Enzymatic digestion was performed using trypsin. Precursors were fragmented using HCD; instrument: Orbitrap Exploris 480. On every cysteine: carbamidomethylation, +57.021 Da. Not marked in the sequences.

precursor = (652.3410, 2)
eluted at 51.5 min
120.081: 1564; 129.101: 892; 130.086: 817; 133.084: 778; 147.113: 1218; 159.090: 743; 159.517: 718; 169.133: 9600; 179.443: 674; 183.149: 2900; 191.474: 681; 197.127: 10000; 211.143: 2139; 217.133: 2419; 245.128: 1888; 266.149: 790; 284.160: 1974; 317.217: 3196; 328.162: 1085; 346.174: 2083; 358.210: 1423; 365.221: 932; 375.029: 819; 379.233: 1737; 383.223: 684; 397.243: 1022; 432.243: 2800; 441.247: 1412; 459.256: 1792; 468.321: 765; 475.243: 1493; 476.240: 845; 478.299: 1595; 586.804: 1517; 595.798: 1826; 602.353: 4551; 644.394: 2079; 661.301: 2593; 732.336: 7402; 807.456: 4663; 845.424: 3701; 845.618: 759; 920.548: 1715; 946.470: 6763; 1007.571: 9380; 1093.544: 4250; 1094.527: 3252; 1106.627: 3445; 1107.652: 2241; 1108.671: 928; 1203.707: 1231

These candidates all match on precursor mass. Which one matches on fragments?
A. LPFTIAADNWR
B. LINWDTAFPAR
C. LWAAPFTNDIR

A
In terms of matched b and y ions, the counts are 10 for A, 1 for B and 1 for C.

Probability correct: 0.99
Matched peaks: immonium F 120.081; immonium W 159.090; a2 183.149; b2 211.143; int(PFT-18) 328.162; int(PFT) 346.174; b3 358.210; b4-18 441.247; b4 459.256; y3 475.243; y10^2 595.798; y5 661.301; y6 732.336; y7 845.424; y8 946.470; y9 1093.544